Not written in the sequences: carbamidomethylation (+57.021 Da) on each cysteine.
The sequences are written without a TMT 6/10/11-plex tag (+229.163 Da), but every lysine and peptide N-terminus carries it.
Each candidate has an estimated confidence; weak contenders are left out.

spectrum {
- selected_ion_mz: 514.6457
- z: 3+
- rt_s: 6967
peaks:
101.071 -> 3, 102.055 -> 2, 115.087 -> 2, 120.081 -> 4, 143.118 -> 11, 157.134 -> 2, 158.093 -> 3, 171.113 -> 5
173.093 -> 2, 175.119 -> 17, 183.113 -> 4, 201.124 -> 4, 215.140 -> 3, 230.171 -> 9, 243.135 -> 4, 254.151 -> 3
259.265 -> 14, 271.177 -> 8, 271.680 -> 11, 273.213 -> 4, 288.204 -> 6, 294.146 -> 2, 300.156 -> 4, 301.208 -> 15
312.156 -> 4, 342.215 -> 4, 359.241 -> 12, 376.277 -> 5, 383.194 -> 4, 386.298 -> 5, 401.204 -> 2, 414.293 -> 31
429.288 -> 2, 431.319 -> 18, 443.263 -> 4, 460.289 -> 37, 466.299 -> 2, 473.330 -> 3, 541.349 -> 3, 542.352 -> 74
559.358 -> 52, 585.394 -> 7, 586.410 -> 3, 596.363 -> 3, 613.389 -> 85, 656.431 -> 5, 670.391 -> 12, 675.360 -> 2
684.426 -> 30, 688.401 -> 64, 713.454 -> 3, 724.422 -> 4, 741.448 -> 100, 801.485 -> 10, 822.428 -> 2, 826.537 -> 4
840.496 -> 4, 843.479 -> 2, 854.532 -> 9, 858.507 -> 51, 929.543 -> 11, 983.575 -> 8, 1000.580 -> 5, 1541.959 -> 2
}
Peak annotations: 101.071 imm Q | 102.055 imm E | 143.118 GL-CO internal | 158.093 y1-NH3 | 171.113 GL internal | 173.093 TA internal | 175.119 y1 | 183.113 VT-H2O internal | 201.124 VT internal | 215.140 LE-CO internal | 230.171 cleaved tag | 243.135 LE internal | 271.177 y2-NH3 | 273.213 a1 | 288.204 y2 | 300.156 GLE internal | 301.208 b1 | 342.215 y3-NH3 | 359.241 y3 | 386.298 a2 | 401.204 EVTA internal | 414.293 b2 | 443.263 y4-NH3 | 460.289 y4 | 541.349 y5-H2O | 542.352 b3 | 559.358 y5 | 585.394 a4 | 596.363 b4-NH3 | 613.389 b4 | 656.431 a5 | 670.391 y6-H2O | 684.426 b5 | 688.401 y6 | 713.454 a6 | 724.422 b6-NH3 | 741.448 b6 | 801.485 y7 | 826.537 a7 | 840.496 y8-H2O | 854.532 b7 | 858.507 y8 | 929.543 y9 | 983.575 b8 | 1000.580 y10
Rank 1: ALQAAGLEVTAIR (99%)
PTMs: only the fixed ones | Calculated mass: 1540.9140 Da | Explained intensity: 89% | From protein: Small ribosomal subunit protein uS11 (rpsK, P04969) | Residues the ladder does not order: none

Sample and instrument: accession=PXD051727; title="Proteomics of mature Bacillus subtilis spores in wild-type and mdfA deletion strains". The sample was prepared from Bacillus subtilis PY79. Recorded for this sample: strain: PY79; material: mature spores; extract: high pH reversed-phase peptide fraction; fraction: 5. Protein digestion was performed with trypsin. Analysis was carried out on Orbitrap Fusion.